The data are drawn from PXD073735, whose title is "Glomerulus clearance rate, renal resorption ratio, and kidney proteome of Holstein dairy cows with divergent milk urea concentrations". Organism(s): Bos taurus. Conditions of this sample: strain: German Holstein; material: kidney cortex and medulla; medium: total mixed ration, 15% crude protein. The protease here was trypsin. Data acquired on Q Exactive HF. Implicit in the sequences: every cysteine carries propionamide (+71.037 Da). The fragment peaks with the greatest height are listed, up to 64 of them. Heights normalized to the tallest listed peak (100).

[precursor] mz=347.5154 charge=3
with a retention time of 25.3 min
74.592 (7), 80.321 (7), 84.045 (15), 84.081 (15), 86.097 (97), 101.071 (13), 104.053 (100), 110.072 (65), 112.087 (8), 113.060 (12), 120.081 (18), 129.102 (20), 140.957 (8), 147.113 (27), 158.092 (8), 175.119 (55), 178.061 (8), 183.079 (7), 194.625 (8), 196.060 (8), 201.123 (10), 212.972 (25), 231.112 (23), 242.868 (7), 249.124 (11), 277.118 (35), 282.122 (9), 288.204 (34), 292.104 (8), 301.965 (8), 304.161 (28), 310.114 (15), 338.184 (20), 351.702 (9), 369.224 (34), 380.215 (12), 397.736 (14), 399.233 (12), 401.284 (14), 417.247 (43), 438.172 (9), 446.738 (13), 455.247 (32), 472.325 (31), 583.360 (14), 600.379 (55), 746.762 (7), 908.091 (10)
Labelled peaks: 104.053 = Imm-M, 86.097 = Imm-L/I, 110.072 = Imm-H, 175.119 = y1, 600.379 = y5, 369.224 = y6(2+), 288.204 = y2, 455.247 = y8(2+), 472.325 = y4, 310.114 = int(DGH), 84.045 = Imm-Q-NH3, 397.736 = y7(2+), 401.284 = y3, 583.360 = y5-NH3, 101.071 = Imm-Q, 446.738 = y8-NH3(2+), 438.172 = int(DGHQ), 112.087 = Imm-R-NH3, 158.092 = y1-NH3
Candidate sequences: {"MDGHQALLR": "99%"}
Modified residues: none | Share of listed intensity explained: 60% | Bonds covered: 8 of 8 | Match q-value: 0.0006 | Protein: Plexin-B2 (PLXNB2, G3X755) | Organism: Bos taurus | Neutral mass: 1039.524 Da | Order taken from the database: none